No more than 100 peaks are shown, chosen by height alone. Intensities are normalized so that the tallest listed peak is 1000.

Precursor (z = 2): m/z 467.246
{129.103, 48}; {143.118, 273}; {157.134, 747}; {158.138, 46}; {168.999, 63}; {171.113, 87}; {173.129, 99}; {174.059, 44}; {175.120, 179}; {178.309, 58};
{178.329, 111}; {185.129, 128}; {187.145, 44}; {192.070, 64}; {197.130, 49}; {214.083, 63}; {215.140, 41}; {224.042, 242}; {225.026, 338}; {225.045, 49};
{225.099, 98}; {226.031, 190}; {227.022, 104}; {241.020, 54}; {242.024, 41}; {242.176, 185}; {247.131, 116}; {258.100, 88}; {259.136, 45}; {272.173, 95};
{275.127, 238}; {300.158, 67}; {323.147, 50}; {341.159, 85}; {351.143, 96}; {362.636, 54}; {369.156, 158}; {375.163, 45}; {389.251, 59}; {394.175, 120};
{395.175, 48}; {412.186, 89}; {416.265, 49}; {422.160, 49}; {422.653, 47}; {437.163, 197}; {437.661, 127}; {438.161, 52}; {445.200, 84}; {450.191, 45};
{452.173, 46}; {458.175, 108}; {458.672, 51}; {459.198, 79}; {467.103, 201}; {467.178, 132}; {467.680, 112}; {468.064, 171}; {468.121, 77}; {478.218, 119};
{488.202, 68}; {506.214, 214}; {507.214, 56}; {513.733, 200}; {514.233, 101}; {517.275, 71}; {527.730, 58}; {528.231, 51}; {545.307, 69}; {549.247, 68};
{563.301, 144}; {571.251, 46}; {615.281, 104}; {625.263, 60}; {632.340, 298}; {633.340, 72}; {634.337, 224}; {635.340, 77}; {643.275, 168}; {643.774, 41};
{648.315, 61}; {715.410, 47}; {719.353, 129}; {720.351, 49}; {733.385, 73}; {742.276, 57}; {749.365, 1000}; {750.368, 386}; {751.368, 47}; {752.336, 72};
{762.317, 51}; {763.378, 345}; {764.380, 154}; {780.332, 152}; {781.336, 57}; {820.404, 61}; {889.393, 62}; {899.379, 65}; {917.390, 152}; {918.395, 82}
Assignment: AIDAC[Propionamide]ITR (99%)
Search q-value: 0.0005; Residues whose order the peaks leave open: A1-I2, I6-T7
Annotation: 157.134 a2, 158.138 a2 iso1, 175.120 y1, 185.129 b2, 300.158 b3, 389.251 y3, 563.301 y4, 634.337 y5, 635.340 y5 iso1, 749.365 y6, 750.368 y6 iso1, 751.368 y6 iso2

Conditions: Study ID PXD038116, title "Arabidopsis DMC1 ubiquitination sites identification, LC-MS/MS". The sample: organism: Arabidopsis thaliana; material: recombinant DMC1 protein purified from Escherichia coli; treatment: in vitro ubiquitination assay. The enzyme used for digestion was trypsin. Spectra from Orbitrap Fusion Lumos.